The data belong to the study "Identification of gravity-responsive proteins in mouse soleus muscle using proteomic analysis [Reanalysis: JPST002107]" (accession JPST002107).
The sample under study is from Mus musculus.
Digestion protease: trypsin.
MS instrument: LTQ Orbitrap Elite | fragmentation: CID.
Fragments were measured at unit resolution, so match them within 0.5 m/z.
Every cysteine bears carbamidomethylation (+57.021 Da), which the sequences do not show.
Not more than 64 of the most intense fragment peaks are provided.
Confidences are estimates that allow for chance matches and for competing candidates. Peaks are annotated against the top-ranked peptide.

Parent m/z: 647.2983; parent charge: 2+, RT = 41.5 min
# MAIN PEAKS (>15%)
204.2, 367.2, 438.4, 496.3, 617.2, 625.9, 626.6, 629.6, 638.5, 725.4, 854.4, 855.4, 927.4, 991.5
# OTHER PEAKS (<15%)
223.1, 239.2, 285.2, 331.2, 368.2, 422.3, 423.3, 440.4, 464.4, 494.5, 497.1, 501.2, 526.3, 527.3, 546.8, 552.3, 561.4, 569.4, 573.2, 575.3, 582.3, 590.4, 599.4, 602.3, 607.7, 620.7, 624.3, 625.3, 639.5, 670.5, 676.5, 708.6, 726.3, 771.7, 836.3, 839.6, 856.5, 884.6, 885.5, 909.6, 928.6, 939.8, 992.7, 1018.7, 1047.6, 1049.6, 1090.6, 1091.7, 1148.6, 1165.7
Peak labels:
204.2  y2 +GK
367.2  y3 +Y
438.4  y4 +A
624.3  y5 +W
725.4  y6 +T
854.4  y7 +E
991.5  y8 +H
496.3  y8^2
546.8  y9^2 +T
590.4  y10^2 +S
440.4  b4
569.4  b5 +E
670.5  b6 +T
927.4  b8 +WA
1090.6  b9 +Y
836.3  y7-H2O
285.2  b3-H2O
422.3  b4-H2O
638.5  precursor-H2O^2
368.2  y3 13C
625.3  y5 13C
726.3  y6 13C
855.4  y7 13C
928.6  b8 13C
992.7  y8 13C
1091.7  b9 13C
Possible sequences:
  [Carbamyl]-ASTHETWAYGK | fairly high
Formula: C57H80N16O19; Share of listed intensity explained: 50%; Cleavages seen: 9 of 10; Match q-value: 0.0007; Protein match: Alpha-actinin-2 (Actn2, Q9JI91); Species: Mus musculus; Neutral mass: 1292.582 Da; Residues whose order the peaks leave open: G10-K11